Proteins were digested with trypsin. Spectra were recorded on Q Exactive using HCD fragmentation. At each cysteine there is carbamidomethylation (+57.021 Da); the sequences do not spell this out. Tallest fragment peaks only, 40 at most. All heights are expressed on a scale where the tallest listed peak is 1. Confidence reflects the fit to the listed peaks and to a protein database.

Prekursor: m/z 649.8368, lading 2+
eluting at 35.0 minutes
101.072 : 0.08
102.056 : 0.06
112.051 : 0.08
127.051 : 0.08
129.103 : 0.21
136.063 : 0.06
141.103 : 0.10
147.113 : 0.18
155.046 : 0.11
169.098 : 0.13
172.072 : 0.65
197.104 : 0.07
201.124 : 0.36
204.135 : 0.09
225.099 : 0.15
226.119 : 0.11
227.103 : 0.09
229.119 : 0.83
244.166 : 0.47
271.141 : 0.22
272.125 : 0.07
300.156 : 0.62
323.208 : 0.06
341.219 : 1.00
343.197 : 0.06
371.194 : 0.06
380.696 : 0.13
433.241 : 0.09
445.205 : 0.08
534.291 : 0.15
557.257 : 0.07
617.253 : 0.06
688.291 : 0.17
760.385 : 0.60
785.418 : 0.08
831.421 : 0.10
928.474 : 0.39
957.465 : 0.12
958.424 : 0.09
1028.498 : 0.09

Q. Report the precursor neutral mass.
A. Subtract 1.00728 from the m/z and multiply the result by 2: 1297.659 Da.

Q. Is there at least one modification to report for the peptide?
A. No modifications to list.

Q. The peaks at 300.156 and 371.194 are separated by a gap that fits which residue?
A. The residue matching the gap of 71.038 is alanine (A), residue mass 71.037.

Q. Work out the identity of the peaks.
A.
ion	m/z
y1 +K	147.113
y2 +G	204.135
y4 +TQ	433.241
y5 +T	534.291
y7 +PE	760.385
y7^2+	380.696
y8 +A	831.421
y9 +P	928.474
b2 +VE	229.119
b3 +A	300.156
b4 +A	371.194
y1-H2O	129.103
a2	201.124
a4	343.197
internal-AP-CO	141.103
internal-AP	169.098
internal-PE	227.103
internal-EAA	272.125
internal-PETTQ	557.257
immonium Q	101.072
immonium E	102.056

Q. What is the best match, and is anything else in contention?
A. VEAAPAPETTQGK, confident, 99%